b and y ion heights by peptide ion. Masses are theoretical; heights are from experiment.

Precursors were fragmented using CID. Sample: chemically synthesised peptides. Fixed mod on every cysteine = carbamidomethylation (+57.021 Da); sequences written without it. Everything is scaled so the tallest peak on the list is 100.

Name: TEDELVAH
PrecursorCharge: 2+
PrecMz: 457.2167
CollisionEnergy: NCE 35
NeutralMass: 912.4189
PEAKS
{156.077, 3.00} y1
{227.114, 6.00} y2
{231.098, 39.99} b2
{326.182, 11.00} y3
{346.124, 8.00} b3
{439.266, 17.00} y4
{475.167, 4.00} b4
{568.309, 10.00} y5
{588.251, 4.00} b5
{683.336, 100.00} y6
{687.320, 2.00} b6
{812.378, 2.00} y7
//

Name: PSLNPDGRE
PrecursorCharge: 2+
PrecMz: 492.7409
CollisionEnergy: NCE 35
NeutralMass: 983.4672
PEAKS
{148.060, 3.00} y1
{185.092, 10.00} b2
{287.135, 2.00} y5^2
{298.176, 7.00} b3
{304.162, 2.00} y2
{344.156, 2.00} y6^2
{361.183, 34.01} y3
{400.698, 4.00} y7^2
{412.219, 40.99} b4
{419.214, 10.00} b8^2
{444.215, 7.00} y8^2
{476.210, 18.01} y4
{573.263, 100.00} y5
{624.299, 27.00} b6
{681.320, 3.00} b7
{687.306, 47.00} y6
{800.390, 31.01} y7
{837.421, 1.00} b8
{887.422, 15.00} y8
//

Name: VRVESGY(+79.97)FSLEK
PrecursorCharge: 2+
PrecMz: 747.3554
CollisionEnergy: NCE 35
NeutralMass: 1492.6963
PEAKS
{256.177, 12.00} b2
{276.155, 18.99} y2
{355.245, 14.00} b3
{389.239, 14.00} y3
{433.688, 1.00} y6^2
{436.189, 4.00} b7^2
{462.199, 3.00} y7^2
{476.271, 18.01} y4
{484.288, 45.00} b4
{509.723, 4.00} b8^2
{553.239, 10.00} b9^2
{570.236, 4.00} y9^2
{571.320, 15.00} b5
{609.781, 13.00} b10^2
{619.771, 5.00} y10^2
{623.340, 18.01} y5
{628.341, 5.00} b6
{674.303, 15.00} b11^2
{697.821, 24.00} y11^2
{866.370, 4.00} y6
{871.371, 30.00} b7
{923.391, 16.00} y7
{1010.423, 58.98} y8
{1018.439, 30.00} b8
{1105.471, 16.00} b9
{1139.466, 13.00} y9
{1218.555, 42.99} b10
{1238.534, 30.00} y10
{1347.598, 100.00} b11
//

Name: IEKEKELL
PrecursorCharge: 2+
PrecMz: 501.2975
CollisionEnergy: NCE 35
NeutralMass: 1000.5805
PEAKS
{243.134, 43.99} b2
{245.186, 11.00} y2
{314.687, 3.00} b5^2
{316.187, 2.00} y5^2
{371.229, 8.00} b3
{374.229, 3.00} y3
{379.208, 5.00} b6^2
{380.234, 60.99} y6^2
{435.750, 93.99} b7^2
{444.755, 32.01} y7^2
{628.366, 39.99} b5
{631.366, 31.01} y5
{757.409, 27.00} b6
{759.461, 100.00} y6
{870.493, 18.99} b7
{888.504, 18.01} y7
//

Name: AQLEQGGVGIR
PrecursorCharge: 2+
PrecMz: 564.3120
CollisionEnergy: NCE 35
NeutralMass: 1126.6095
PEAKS
{175.119, 8.00} y1
{200.103, 37.01} b2
{288.203, 8.00} y2
{313.187, 23.00} b3
{343.701, 1.00} y7^2
{345.224, 52.00} y3
{442.230, 23.00} b4
{444.293, 9.00} y4
{464.764, 26.00} y9^2
{501.314, 18.01} y5
{528.793, 5.00} y10^2
{558.336, 56.01} y6
{570.288, 3.00} b5
{627.310, 7.00} b6
{684.331, 5.00} b7
{686.394, 62.01} y7
{783.400, 30.00} b8
{815.437, 64.99} y8
{840.421, 5.00} b9
{928.521, 100.00} y9
{953.505, 14.00} b10
//

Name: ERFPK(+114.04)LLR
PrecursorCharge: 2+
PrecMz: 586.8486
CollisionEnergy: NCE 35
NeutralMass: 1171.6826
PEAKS
{175.119, 6.00} y1
{286.151, 7.00} b2
{288.203, 3.00} y2
{370.742, 8.00} y5^2
{401.287, 4.00} y3
{433.219, 4.00} b3
{443.251, 2.00} b6^2
{444.277, 6.00} y6^2
{499.793, 3.00} b7^2
{522.327, 100.00} y7^2
{530.272, 12.00} b4
{643.425, 4.00} y4
{740.478, 20.00} y5
{772.410, 3.00} b5
{885.494, 5.00} b6
{887.546, 21.00} y6
{998.578, 14.00} b7
//

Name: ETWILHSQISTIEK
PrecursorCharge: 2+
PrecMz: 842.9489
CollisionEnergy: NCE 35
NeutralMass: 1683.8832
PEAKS
{276.155, 3.61} y2
{389.239, 4.82} y3
{417.177, 10.85} b3
{490.287, 8.44} y4
{521.780, 7.23} y9^2
{530.261, 12.05} b4
{554.793, 1.20} b9^2
{577.319, 20.48} y5
{578.322, 13.26} y10^2
{598.309, 2.41} b10^2
{634.864, 9.64} y11^2
{643.345, 6.02} b5
{690.403, 9.64} y6
{727.904, 15.66} y12^2
{769.896, 4.82} b13^2
{778.428, 9.64} y13^2
{780.404, 21.69} b6
{818.462, 13.26} y7
{867.436, 7.23} b7
{905.494, 66.26} y8
{995.495, 7.23} b8
{1042.553, 100.00} y9
{1108.579, 16.87} b9
{1155.637, 65.04} y10
{1195.611, 4.82} b10
{1268.721, 9.64} y11
{1296.658, 2.41} b11
{1409.742, 6.02} b12
{1454.800, 1.20} y12
{1538.785, 8.44} b13
//

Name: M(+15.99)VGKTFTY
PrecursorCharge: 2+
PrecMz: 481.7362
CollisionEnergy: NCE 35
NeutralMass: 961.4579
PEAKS
{182.081, 36.01} y1
{247.111, 26.00} b2
{283.129, 22.00} y2
{304.133, 4.00} b3
{391.199, 23.00} b7^2
{430.197, 3.00} y3
{432.228, 8.00} b4
{531.245, 5.00} y4
{533.275, 3.00} b5
{659.340, 4.00} y5
{680.344, 21.00} b6
{716.361, 100.00} y6
{781.391, 47.00} b7
{815.430, 4.00} y7
//

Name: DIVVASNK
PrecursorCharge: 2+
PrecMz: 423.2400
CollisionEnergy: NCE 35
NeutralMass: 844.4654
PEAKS
{229.118, 46.00} b2
{261.156, 3.00} y2
{309.184, 6.00} y6^2
{328.187, 36.01} b3
{348.188, 7.00} y3
{498.292, 7.00} b5
{518.293, 50.98} y5
{585.324, 1.00} b6
{617.362, 100.00} y6
//

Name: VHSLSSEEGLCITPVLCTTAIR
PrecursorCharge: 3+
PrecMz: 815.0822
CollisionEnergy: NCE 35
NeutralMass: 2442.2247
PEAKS
{288.203, 1.00} y2
{359.240, 3.00} y3
{417.729, 1.00} y7^2
{460.288, 3.00} y4
{515.789, 25.00} y9^2
{520.256, 2.00} b10^2
{561.336, 6.00} y5
{566.313, 21.00} y10^2
{600.272, 8.00} b11^2
{611.315, 6.00} b6
{622.855, 3.00} y11^2
{656.814, 18.99} b12^2
{702.871, 9.00} y12^2
{707.338, 68.02} b13^2
{721.366, 21.00} y6
{740.357, 3.00} b7
{755.864, 2.00} b14^2
{759.413, 2.00} y13^2
{787.923, 4.00} y14^2
{805.398, 11.00} b15^2
{834.450, 16.00} y7
{861.940, 15.00} b16^2
{869.400, 2.00} b8
{926.421, 2.00} b9
{933.519, 6.00} y8
{941.956, 7.00} b17^2
{960.482, 1.00} y17^2
{992.479, 4.00} b18^2
{1030.571, 100.00} y9
{1039.505, 10.00} b10
{1043.003, 10.00} b19^2
{1060.540, 1.00} y19^2
{1078.522, 9.00} b20^2
{1131.619, 31.01} y10
{1135.064, 17.00} b21^2
{1199.536, 5.00} b11
{1244.703, 5.00} y11
{1312.620, 8.00} b12
{1404.734, 2.00} y12
{1413.668, 12.00} b13
//

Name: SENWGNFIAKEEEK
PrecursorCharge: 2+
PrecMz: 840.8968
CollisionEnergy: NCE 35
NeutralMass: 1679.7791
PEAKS
{276.155, 7.00} y2
{331.125, 4.00} b3
{405.198, 5.00} y3
{517.204, 7.00} b4
{534.241, 16.00} y4
{574.226, 2.00} b5
{582.798, 2.00} y10^2
{662.336, 18.99} y5
{675.838, 22.00} y11^2
{688.269, 2.00} b6
{703.323, 1.00} b12^2
{733.373, 100.00} y6
{767.844, 3.00} b13^2
{797.381, 4.00} y13^2
{846.457, 7.00} y7
{948.421, 5.00} b8
{993.525, 18.99} y8
{1019.458, 5.00} b9
{1107.568, 15.00} y9
{1147.553, 11.00} b10
{1164.589, 54.00} y10
{1276.596, 10.00} b11
{1350.669, 10.00} y11
{1405.638, 20.00} b12
{1464.712, 3.00} y12
{1534.681, 10.00} b13
//